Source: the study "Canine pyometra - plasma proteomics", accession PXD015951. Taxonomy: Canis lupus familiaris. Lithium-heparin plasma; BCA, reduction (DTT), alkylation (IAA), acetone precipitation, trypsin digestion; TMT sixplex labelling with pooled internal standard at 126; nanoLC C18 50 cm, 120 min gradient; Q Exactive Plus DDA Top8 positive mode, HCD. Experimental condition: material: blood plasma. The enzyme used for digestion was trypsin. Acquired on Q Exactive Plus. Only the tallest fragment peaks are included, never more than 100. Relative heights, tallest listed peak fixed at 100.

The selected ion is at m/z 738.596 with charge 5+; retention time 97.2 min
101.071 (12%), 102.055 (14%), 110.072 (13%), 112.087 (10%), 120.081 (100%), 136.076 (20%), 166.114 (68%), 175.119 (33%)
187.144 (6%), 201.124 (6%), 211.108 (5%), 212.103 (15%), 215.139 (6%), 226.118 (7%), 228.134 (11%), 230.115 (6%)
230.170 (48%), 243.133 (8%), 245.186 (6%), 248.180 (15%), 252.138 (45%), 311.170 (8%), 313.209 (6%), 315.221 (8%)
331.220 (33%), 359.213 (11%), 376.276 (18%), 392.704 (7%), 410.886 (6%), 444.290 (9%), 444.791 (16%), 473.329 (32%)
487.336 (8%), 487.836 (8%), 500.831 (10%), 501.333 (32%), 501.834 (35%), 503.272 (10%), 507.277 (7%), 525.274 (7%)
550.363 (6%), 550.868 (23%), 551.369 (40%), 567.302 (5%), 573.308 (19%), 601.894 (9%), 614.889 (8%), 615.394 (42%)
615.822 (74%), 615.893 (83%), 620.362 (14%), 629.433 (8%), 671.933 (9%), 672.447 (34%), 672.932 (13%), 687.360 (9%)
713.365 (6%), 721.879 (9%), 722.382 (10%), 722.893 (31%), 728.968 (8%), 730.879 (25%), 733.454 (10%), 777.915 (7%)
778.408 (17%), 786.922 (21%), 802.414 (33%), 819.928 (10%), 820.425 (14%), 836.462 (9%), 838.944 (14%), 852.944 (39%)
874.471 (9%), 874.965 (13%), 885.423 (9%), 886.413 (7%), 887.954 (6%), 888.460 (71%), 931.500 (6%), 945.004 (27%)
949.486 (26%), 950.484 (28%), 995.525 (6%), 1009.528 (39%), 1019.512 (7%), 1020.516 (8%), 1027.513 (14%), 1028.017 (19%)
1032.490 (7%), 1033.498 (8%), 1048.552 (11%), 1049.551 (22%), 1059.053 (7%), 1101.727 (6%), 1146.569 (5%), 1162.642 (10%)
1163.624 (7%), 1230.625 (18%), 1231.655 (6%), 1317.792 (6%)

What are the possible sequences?
(+229.16)-YNILPEREESPFALEVQTLPQTC(+57.02)DRPK(+229.16) (almost certain, 99%)

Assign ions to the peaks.
101.071 [imm(Q)], 102.055 [imm(E)], 112.087 [imm(R-NH3)], 120.081 [imm(F)], 136.076 [imm(Y)], 230.170 [intact tag], 315.221 [y3^2+], 376.276 [y1], 410.886 [y8^3+], 473.329 [y2], 503.272 [y6^2+], 507.277 [b2], 567.302 [y7^2+], 615.822 [y8^2+], 620.362 [b3], 629.433 [y3], 687.360 [b9^2+], 721.879 [b10-H2O^2+], 722.382 [b10-H2O^2+ isotope], 722.893 [y10^2+], 730.879 [b10^2+], 733.454 [b4], 777.915 [y11-H2O^2+], 778.408 [y11-NH3^2+], 786.922 [y11^2+], 836.462 [y12^2+], 852.944 [b12^2+], 888.460 [b13^2+], 945.004 [b14^2+], 1009.528 [b15^2+], 1059.053 [b16^2+]
Probably co-isolated: (+229.16)-EVDGTAFVIFGVQDGDRR, charge 3, m/z 737.39; its peaks: 175.119 [y1], 331.220 [y2], 573.308 [b3], 802.414 [b6], 949.486 [b7], 1048.552 [b8]